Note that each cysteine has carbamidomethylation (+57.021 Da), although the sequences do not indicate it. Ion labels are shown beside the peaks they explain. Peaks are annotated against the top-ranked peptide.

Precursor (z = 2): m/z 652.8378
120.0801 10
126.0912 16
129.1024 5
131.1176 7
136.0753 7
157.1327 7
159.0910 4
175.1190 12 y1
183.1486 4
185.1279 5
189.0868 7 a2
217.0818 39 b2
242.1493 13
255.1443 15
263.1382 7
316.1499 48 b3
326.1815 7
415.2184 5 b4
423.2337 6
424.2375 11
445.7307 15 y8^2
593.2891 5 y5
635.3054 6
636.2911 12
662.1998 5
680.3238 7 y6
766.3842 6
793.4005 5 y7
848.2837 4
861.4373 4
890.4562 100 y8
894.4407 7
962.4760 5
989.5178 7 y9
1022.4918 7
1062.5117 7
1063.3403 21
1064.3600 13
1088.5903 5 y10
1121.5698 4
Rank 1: SEVVPLSGMMVR, 99%
Modified residues: none
Elemental formula: C55H97N15O17S2
Error: -1.4 ppm
Share of listed intensity explained: 53%
Bond coverage: 7 of 11
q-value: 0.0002
Protein: Sickle tail protein homolog (KIAA1217, Q5T5P2)
Location: 874-885
Species: Homo sapiens
Observed mass: 1303.661 Da
Stretches of unproven order: S1-E2, G8-V11

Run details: The analysed material came from Homo sapiens. Conditions of this sample: material: colon biopsy tissue; clinical group: severe ulcerative colitis; treatment: none (no infliximab history). Digestion: trypsin. Acquisition: HCD on Orbitrap Exploris 480.